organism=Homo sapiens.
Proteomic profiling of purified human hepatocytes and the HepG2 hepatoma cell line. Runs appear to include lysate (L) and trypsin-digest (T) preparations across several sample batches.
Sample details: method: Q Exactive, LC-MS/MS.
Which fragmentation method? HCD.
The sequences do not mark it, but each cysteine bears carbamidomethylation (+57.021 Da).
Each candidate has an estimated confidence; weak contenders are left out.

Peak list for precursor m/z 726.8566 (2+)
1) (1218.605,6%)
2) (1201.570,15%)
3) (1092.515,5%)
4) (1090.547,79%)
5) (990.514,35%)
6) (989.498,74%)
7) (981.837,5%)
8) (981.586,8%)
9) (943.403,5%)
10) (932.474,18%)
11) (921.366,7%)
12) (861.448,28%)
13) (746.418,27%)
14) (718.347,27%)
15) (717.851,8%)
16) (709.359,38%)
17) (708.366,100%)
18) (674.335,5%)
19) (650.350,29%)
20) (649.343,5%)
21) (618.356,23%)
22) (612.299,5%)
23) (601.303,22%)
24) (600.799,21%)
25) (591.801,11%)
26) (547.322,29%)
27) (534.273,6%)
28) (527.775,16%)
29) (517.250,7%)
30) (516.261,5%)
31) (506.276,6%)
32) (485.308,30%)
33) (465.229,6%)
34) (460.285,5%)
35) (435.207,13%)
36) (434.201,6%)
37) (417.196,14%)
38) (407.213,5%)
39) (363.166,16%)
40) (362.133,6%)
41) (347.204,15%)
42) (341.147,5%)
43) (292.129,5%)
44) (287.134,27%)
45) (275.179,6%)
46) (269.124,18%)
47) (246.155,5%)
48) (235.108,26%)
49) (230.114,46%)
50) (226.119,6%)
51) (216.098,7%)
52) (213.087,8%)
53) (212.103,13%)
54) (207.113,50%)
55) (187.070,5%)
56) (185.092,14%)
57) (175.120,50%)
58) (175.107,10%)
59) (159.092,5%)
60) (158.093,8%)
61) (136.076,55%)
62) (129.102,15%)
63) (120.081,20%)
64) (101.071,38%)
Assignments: 175.120 = y1 +R, 246.155 = y2 +A, 347.204 = y3 +T, 460.285 = y4 +I, 547.322 = y5 +S, 618.356 = y6 +A, 746.418 = y7 +Q, 861.448 = y8 +D, 932.474 = y9 +A, 989.498 = y10 +G, 1090.547 = y11 +T, 1218.605 = y12 +Q, 235.108 = b2 +AY, 363.166 = b3 +Q, 158.093 = y1-17, 1201.570 = y12-17, 600.799 = y12-18^2, 207.113 = a2, 717.851 = precursor-18^2, 718.347 = precursor-17^2, 187.070 = int. AD, 212.103 = int. QT-18, 230.114 = int. QT, 269.124 = int. QTG-18, 287.134 = int. QTG, 292.129 = int. YQ, 101.071 = imm. Q, 136.076 = imm. Y, 601.303 = y12-18^2 iso1
Possible sequences:
  AYQTGADQASITAR (confident, 99%)
Modifications: none; Matched intensity: 62%; Cleavages seen: 12 of 13; Organism: Homo sapiens; Measured neutral mass: 1451.699 Da